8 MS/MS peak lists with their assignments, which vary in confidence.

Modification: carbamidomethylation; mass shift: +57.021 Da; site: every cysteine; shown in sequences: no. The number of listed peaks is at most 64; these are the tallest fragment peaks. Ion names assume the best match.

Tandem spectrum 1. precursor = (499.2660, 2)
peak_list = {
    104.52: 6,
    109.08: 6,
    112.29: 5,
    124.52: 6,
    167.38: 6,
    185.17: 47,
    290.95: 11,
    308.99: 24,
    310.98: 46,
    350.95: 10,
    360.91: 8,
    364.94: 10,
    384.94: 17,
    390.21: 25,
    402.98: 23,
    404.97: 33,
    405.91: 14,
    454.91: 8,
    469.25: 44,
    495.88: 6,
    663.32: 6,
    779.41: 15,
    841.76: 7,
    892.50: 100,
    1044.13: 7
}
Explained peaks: -
Candidate peptides: no confident match

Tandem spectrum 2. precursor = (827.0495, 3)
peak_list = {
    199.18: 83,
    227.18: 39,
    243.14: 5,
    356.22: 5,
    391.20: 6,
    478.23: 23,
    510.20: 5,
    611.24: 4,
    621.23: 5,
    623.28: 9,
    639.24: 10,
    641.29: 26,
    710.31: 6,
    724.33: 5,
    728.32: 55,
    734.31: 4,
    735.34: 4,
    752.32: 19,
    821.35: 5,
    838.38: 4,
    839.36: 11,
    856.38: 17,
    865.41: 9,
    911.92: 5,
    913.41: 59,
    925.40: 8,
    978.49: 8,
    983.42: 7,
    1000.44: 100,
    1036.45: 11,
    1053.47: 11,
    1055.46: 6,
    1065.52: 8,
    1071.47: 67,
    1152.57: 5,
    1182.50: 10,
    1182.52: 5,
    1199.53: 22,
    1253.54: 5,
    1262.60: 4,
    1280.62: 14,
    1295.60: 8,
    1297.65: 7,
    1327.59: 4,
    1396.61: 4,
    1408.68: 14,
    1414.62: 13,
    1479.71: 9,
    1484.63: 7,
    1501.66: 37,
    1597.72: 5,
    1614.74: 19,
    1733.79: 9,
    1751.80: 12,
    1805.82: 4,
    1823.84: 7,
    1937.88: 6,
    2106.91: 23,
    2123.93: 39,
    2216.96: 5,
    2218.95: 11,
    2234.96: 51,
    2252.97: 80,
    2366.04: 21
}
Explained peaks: -
Candidate peptides: unidentified

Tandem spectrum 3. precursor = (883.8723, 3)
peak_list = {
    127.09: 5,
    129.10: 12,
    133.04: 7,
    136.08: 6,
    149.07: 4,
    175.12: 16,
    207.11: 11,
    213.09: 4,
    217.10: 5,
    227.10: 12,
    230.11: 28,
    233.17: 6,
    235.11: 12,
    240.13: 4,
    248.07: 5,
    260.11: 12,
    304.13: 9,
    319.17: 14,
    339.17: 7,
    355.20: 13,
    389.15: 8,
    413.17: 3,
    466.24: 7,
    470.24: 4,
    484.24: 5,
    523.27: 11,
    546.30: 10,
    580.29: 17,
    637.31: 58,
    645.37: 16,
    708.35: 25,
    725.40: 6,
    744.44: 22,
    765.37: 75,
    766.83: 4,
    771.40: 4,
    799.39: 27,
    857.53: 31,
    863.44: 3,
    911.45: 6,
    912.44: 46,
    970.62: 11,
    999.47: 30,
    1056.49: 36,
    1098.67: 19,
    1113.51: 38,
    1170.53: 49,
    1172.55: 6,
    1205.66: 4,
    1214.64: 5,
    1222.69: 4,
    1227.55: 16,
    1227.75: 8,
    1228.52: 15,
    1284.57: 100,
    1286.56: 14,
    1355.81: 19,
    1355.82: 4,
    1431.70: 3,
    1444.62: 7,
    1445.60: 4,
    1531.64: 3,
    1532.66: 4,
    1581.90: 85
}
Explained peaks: -
Candidate peptides: no confident match

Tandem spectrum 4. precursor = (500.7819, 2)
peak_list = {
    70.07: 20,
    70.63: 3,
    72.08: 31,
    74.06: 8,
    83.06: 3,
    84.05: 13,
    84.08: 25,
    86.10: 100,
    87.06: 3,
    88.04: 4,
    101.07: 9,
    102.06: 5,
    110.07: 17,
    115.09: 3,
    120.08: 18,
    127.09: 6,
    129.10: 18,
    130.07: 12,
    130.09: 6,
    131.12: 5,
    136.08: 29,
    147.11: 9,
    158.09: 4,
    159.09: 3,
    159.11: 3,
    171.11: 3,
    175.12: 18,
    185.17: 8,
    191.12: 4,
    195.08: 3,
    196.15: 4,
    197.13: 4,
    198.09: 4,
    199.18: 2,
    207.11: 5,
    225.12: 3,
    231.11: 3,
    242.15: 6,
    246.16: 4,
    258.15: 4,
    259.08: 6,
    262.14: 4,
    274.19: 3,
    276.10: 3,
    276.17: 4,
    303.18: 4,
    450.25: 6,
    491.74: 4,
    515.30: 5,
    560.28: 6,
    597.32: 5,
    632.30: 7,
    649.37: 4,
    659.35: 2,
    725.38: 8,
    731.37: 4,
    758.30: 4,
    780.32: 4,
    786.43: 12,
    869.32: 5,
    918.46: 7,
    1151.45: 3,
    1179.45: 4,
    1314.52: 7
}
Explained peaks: 175.12 is y1 +R | 274.19 is y2 +V | 649.37 is y5 +IDF | 786.43 is y6 +H | 158.09 is y1-NH3 | 197.13 is b2-H2O | 72.08 is imm. V | 74.06 is imm. T | 86.10 is imm. L/I | 88.04 is imm. D | 110.07 is imm. H | 120.08 is imm. F
Candidate peptides:
1) LTHIDFVR [tentative, 55%]
2) another sequence or form [tentative, 45%]

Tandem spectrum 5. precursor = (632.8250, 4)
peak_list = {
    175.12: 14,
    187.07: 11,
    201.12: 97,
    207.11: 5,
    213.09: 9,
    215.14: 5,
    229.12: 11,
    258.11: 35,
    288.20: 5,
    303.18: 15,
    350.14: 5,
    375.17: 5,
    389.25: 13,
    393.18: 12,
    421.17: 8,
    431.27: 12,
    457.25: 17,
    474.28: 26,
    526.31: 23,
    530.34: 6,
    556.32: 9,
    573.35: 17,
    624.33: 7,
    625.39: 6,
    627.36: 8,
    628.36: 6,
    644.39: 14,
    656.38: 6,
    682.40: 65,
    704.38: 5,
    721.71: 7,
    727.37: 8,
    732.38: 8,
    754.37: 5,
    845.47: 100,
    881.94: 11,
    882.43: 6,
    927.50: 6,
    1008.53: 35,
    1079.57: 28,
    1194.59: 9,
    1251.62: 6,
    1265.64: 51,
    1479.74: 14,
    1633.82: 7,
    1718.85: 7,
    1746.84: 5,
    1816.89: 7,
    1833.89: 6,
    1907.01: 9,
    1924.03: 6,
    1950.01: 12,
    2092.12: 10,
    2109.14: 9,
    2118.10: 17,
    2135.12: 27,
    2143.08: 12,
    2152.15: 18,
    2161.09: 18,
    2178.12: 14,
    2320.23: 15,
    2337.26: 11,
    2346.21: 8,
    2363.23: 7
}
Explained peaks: -
Candidate peptides: no confident match

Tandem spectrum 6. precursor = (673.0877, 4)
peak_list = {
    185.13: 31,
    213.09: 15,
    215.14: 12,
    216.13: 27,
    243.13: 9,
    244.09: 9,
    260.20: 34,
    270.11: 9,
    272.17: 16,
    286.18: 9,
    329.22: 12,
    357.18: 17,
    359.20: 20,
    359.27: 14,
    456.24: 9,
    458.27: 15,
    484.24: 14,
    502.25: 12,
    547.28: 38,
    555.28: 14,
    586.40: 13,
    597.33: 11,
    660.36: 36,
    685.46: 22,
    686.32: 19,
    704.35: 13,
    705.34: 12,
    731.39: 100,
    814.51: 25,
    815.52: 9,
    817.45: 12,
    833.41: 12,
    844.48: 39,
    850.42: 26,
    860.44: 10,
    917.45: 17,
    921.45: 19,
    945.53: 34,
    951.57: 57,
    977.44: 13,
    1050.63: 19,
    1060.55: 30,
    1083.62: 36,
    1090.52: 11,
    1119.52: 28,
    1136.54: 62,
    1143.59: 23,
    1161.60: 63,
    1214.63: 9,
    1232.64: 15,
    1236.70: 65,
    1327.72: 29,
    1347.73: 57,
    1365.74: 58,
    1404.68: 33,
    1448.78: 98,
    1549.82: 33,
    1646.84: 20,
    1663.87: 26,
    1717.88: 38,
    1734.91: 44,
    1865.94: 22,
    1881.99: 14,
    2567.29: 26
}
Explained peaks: -
Candidate peptides: no confident match

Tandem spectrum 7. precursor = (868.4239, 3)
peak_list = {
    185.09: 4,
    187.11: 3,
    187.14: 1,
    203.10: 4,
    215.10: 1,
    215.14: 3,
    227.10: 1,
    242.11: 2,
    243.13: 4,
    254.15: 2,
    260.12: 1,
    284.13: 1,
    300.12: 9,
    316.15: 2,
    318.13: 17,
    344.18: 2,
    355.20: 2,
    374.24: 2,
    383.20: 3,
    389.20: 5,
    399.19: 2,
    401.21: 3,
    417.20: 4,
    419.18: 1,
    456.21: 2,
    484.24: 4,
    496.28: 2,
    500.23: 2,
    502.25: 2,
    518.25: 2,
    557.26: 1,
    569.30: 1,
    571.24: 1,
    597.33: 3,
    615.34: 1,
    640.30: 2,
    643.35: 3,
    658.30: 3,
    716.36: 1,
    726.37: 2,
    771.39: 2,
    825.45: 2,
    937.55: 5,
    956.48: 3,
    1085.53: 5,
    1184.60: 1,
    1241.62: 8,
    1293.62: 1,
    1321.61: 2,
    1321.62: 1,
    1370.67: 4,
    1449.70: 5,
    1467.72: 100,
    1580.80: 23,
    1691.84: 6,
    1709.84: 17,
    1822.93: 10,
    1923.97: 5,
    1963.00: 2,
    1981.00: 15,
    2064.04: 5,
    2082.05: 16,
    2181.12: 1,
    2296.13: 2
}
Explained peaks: -
Candidate peptides: unassigned

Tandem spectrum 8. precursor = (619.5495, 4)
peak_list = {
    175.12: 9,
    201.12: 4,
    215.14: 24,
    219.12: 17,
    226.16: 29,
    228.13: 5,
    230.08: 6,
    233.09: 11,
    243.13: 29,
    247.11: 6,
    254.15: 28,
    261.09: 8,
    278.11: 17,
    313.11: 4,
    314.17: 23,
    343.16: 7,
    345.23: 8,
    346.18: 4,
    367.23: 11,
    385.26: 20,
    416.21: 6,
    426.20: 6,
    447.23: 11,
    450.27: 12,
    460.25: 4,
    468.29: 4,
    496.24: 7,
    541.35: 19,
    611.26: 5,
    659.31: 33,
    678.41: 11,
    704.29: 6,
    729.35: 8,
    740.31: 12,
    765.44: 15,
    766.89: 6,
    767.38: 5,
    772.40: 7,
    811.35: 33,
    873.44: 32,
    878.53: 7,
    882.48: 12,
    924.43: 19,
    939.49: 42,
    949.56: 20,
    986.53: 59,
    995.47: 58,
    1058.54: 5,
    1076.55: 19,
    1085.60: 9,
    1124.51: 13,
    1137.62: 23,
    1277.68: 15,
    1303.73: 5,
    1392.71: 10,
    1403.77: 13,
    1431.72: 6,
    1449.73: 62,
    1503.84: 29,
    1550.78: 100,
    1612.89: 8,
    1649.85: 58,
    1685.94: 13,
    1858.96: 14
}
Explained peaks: -
Candidate peptides: not identified

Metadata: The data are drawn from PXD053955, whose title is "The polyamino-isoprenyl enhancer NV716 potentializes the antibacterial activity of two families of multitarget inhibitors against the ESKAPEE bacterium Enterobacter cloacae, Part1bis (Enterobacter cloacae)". Organism: Enterobacter cloacae. The peptides come from proteins digested with trypsin. The data come from Q Exactive Plus. Processing: isotope clusters collapsed and converted to charge 1; other peaks left as measured.